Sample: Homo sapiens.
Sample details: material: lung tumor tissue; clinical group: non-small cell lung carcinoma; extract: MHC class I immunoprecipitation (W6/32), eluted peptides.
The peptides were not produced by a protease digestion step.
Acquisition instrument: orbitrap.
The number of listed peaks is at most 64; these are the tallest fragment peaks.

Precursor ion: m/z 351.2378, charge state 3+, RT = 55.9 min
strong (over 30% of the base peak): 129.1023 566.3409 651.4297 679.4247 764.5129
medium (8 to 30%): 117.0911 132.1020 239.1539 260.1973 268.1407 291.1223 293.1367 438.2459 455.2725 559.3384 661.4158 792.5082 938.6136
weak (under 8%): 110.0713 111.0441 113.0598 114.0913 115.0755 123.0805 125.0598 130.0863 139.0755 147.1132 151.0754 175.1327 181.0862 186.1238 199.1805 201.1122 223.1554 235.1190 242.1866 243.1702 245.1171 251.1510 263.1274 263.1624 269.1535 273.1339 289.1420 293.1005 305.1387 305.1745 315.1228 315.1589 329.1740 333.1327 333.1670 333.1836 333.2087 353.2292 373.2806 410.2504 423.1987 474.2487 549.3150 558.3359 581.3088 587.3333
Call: (pyro)-QRLGKILKI [leaning]; or (pyro)-QRLGKILKL [doubtful]
Peak identities for the leading candidate:
566.3409 → b5+
651.4297 → a6+
764.5129 → a7+
679.4247 → b6+
661.4158 → b6-H2O+
438.2459 → b4+
260.1973 → y2+
268.1407 → b2+
132.1020 → y1+
792.5082 → b7+
242.1866 → y2-H2O+
410.2504 → a4+
373.2806 → y3+
114.0913 → y1-H2O+
353.2292 → a3+
243.1702 → y2-NH3+
549.3150 → b5-NH3+